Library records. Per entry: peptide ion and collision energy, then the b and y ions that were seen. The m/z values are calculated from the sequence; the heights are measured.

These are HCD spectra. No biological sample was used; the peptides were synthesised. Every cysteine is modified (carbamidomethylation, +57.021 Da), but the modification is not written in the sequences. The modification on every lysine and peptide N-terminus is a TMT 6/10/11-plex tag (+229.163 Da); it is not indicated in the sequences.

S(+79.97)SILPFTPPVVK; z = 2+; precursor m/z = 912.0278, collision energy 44
376.276 <100> <y1>
397.169 <27> <b1>
475.344 <72> <y2>
484.201 <9> <b2>
574.413 <15> <y3>
597.285 <32> <b3>
671.465 <50> <y4>
710.369 <17> <b4>
768.518 <98> <y5>
869.566 <9> <y6>
1016.634 <2> <y7>
1113.687 <7> <y8>

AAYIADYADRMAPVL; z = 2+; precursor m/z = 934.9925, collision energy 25
301.207 <44> <b1>
328.223 <50> <y3>
372.244 <36> <b2>
535.308 <22> <b3>
648.392 <42> <b4>
670.346 <15> <b10^2>
686.402 <55> <y6>
719.429 <22> <b5>
735.866 <26> <b11^2>
771.385 <58> <b12^2>
819.911 <26> <b13^2>
834.456 <100> <b6>
1035.529 <84> <y9>
1150.556 <15> <y10>
1183.583 <31> <b9>
1221.593 <28> <y11>
1334.677 <22> <y12>
1497.741 <16> <y13>
1541.762 <21> <b12>

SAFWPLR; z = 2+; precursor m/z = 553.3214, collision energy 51
175.119 <73> <y1>
288.203 <4> <y2>
317.202 <42> <b1>
385.256 <17> <y3>
388.239 <100> <b2>
535.308 <74> <b3>
571.335 <4> <y4>
721.387 <6> <b4>
789.441 <2> <y6>

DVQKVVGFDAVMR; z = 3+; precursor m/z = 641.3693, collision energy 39
175.119 <76> <y1>
306.159 <8> <y2>
345.197 <46> <b1>
405.228 <3> <y3>
444.266 <16> <b2>
465.295 <41> <b4^2>
476.265 <92> <y4>
514.829 <52> <b5^2>
564.363 <37> <b6^2>
572.324 <14> <b3>
591.292 <5> <y5>
592.874 <21> <b7^2>
666.408 <9> <b8^2>
675.892 <5> <y10^2>
723.922 <100> <b9^2>
738.360 <2> <y6>
739.921 <7> <y11^2>
759.440 <43> <b10^2>
789.455 <20> <y12^2>
795.382 <21> <y7>
808.974 <10> <b11^2>
874.495 <8> <b12^2>
894.450 <18> <y8>
993.519 <8> <y9>

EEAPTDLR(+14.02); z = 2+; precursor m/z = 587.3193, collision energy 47
189.135 <41> <y1>
302.219 <100> <y2>
359.213 <19> <b1>
417.246 <1> <y3>
488.255 <30> <b2>
559.292 <21> <b3>
615.346 <2> <y5>
656.345 <1> <b4>
686.383 <3> <y6>
757.393 <1> <b5>
815.426 <1> <y7>
872.420 <8> <b6>

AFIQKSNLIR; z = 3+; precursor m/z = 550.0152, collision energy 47
175.119 <100> <y1>
288.203 <9> <y2>
301.207 <50> <b1>
401.287 <8> <y3>
448.276 <74> <b2>
480.314 <2> <y6^2>
515.330 <10> <y4>
523.842 <21> <b5^2>
561.360 <36> <b3>
567.358 <16> <b6^2>
600.885 <3> <y8^2>
602.362 <18> <y5>
624.379 <42> <b7^2>
674.419 <6> <y9^2>
680.921 <2> <b8^2>
689.418 <21> <b4>
959.620 <3> <y6>
1087.678 <4> <y7>
1200.763 <2> <y8>